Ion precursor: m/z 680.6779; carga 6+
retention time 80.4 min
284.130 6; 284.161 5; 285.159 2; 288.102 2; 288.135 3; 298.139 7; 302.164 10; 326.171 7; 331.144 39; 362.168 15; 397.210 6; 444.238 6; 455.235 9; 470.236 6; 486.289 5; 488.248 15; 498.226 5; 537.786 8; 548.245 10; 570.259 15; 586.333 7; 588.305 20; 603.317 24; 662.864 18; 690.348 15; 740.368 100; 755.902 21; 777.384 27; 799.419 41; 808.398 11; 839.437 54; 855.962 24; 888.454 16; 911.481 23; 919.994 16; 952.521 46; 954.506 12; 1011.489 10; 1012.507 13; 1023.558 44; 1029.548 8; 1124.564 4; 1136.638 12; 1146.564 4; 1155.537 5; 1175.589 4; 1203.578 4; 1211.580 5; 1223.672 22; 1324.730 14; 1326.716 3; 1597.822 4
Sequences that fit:
1) EKEEPVVRETNEAIECHLSDLLQQLTSVNASKPSER (uncertain, 60%)
2) other (uncertain, 40%)
Measured neutral mass: 4078.024 Da
Ions assigned:
488.248  y4
888.454  y8
537.786  y10²⁺
1175.589  y11
588.305  y11²⁺
1211.580  b21²⁺
470.236  y4-H2O
498.226  b4-H2O
298.139  b5-H2O²⁺
397.210  b7-H2O²⁺
Another precursor seems to contribute: AMQLSWTSLALVGIDNHGK/3 at m/z 681.02, with b3 331.144, y4 455.235, y7 740.368, y8 839.437, y9 952.521, y10 1023.558, y11 1136.638, y12 1223.672, y13 1324.730

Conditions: The biological source of the sample is Mus musculus. Recorded for this sample: material: nuclear extract; extract: GFP-trap immunoprecipitate. Proteins were proteolysed with trypsin. The fragmentation method was HCD, and the measurements were made on Q Exactive HF-X.